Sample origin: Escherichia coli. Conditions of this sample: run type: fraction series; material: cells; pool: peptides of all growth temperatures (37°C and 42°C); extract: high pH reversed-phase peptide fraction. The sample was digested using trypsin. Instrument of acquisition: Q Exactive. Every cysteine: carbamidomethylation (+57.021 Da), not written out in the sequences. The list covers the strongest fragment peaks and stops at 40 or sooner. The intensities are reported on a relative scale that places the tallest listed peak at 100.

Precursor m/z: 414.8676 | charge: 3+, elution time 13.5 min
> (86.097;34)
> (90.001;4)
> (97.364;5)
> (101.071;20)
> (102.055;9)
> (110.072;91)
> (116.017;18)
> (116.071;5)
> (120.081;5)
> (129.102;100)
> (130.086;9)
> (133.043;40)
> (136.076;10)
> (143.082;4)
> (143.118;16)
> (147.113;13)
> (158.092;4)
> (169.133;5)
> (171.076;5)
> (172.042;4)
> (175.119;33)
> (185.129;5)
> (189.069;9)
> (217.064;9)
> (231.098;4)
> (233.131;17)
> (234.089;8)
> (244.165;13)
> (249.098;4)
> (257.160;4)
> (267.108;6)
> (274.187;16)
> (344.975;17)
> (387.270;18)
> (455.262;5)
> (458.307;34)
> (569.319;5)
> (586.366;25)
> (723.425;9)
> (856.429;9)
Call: CTEEHQAIVR
Estimated confidence: 0.99
PTMs: only the fixed ones | Theoretical neutral mass: 1241.5823 Da | Precursor error: -1.0 ppm | Explained intensity: 56% | Bond coverage: 6 of 9 | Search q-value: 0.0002 | Taxon: Escherichia coli | Observed mass: 1241.581 Da | Order taken from the database: C1-E4
Matched peaks:
mz,ion
86.097,Imm-L/I
101.071,Imm-Q
102.055,Imm-E
110.072,Imm-H
133.043,a1
158.092,y1-NH3
175.119,y1
185.129,AI internal
231.098,TE internal
234.089,a2
249.098,EH-H2O internal
257.160,y2-NH3
267.108,EH internal
274.187,y2
387.270,y3
458.307,y4
586.366,y5
723.425,y6